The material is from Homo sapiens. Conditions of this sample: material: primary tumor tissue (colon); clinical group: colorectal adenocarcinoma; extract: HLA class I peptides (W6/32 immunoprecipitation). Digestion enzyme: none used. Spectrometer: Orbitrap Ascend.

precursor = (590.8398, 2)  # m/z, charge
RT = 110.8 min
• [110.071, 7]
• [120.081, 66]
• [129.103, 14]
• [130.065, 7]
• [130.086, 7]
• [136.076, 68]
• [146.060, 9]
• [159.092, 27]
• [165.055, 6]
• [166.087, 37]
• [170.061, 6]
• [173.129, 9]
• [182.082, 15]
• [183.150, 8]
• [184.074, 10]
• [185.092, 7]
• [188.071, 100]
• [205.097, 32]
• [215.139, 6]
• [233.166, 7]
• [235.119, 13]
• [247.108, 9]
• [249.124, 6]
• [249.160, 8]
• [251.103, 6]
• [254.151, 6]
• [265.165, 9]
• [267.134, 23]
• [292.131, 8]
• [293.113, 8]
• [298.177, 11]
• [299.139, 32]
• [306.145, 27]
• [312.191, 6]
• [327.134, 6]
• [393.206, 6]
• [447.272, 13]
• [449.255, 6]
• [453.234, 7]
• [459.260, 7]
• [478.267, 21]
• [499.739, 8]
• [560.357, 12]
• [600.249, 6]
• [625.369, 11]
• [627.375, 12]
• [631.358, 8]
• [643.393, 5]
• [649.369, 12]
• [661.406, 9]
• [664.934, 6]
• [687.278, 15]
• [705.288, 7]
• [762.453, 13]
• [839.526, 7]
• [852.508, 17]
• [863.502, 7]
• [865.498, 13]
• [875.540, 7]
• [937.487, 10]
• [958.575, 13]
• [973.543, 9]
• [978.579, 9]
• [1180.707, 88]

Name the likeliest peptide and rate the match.
TTIPHVLLTW - 0.99

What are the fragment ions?
110.071 immonium H, 159.092 immonium W, 185.092 b2-H2O, 205.097 y1, 298.177 b3-H2O, 306.145 y2, 631.358 b6-H2O, 649.369 b6, 762.453 b7, 865.498 y7, 875.540 b8, 958.575 b9-H2O, 978.579 y8

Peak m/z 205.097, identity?
At m/z 205.097: y1, corresponding to the last residue (W), charge 1+.

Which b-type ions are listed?
b6, b7 and b8.

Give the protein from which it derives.
Brefeldin A-inhibited guanine nucleotide-exchange protein 2 (ARFGEF2, Q9Y6D5), residues 1480 to 1489.

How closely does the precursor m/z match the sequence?
Calculation gives m/z 590.8399, hence an error of -0.1 ppm.